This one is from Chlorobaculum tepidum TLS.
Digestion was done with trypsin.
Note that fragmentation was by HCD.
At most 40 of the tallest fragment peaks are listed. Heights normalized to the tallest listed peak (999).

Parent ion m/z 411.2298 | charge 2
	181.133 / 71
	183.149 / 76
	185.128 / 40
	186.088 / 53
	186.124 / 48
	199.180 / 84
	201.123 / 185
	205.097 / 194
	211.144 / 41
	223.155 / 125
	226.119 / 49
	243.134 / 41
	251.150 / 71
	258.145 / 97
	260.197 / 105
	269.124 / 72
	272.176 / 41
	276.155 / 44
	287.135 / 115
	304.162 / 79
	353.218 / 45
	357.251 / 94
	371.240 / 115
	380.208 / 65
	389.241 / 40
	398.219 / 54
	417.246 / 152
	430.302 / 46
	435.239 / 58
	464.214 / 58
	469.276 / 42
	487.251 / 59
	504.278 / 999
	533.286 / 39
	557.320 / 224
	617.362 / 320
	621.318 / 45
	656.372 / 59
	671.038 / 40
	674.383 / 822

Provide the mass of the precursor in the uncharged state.
The m/z less the proton mass (1.00728), all multiplied by 2, is 820.445 Da.

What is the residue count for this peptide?
7 residues in total.

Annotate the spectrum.
- y2+ +ER, 304.16
- y3+ +L, 417.25
- y4+ +S, 504.28
- y5+ +I, 617.36
- y6+ +G, 674.38
- b2+ +FG, 205.10
- y2-NH3+, 287.14
- y4-NH3+, 487.25
- y6-H2O+, 656.37
- internal IS, 201.12
- internal LE, 243.13
- internal GIS, 258.15

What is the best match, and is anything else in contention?
FGISLER
ID confidence: firm
Other possibilities: -

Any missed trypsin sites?
None.

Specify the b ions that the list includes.
b2.